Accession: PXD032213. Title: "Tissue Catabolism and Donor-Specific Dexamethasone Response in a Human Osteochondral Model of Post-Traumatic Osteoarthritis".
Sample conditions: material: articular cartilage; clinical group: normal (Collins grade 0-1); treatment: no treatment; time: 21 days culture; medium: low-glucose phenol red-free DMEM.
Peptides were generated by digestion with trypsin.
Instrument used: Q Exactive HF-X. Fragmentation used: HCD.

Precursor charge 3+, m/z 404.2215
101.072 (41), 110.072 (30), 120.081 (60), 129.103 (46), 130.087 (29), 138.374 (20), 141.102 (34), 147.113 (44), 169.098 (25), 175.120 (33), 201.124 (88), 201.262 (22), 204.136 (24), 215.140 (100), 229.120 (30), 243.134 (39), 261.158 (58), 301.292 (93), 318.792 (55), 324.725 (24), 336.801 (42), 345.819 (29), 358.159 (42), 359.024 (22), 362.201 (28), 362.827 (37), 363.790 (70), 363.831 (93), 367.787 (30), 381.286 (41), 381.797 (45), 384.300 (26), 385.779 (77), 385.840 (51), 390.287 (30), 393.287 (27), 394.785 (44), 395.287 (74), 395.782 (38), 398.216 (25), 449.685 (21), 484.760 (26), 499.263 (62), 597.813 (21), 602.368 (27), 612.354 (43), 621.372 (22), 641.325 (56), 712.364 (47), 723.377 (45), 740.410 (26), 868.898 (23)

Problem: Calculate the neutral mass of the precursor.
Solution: Subtract 1.00728 from the m/z and multiply the result by 3: 1209.643 Da.

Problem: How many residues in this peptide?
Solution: Residues: 10.

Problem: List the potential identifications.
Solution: LEDLQLTHNK
How sure: confident, 99%

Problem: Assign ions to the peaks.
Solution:
101.072  imm. Q
110.072  imm. H
129.103  y(1)-H2O
130.087  y(1)-NH3
147.113  y(1)
215.140  a(2)
243.134  b(2)
261.158  y(2)
358.159  b(3)
398.216  y(3)
484.760  y(8) 2+
499.263  y(4)
612.354  y(5)
723.377  y(6)-NH3
740.410  y(6)

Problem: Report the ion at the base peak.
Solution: The peak at m/z 215.140 is assigned to a(2), which represents the first 2 residues (LE), charge 1+, minus CO.

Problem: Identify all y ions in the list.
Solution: y1, y2, y3, y4, y5, y6 and y8.

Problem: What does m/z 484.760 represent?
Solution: What appears at m/z 484.760 is y(8) 2+, namely the last 8 residues (DLQLTHNK), charge 2+.

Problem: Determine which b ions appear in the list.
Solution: b2 and b3.